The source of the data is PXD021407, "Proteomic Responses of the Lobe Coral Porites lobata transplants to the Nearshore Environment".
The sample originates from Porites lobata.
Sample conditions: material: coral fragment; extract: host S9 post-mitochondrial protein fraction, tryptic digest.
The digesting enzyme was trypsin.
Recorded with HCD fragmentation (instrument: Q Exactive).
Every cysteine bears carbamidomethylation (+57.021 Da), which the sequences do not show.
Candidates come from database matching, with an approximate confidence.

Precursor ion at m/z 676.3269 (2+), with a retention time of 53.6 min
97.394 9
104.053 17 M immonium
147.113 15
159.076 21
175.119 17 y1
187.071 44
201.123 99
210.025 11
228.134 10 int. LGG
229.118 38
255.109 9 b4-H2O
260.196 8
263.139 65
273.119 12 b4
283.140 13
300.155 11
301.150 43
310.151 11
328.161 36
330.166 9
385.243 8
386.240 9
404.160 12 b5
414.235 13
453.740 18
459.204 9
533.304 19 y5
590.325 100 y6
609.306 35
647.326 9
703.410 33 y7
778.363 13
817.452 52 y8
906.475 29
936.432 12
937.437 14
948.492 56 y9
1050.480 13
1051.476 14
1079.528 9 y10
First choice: AGSGMMNLGGSLTR
Confidence in the match: confident
Mods: none | Precursor mass error: +0.6 ppm | Matched intensity: 35% | Cleavages seen: 7 of 13 | Organism: Porites lobata | Neutral mass: 1350.639 Da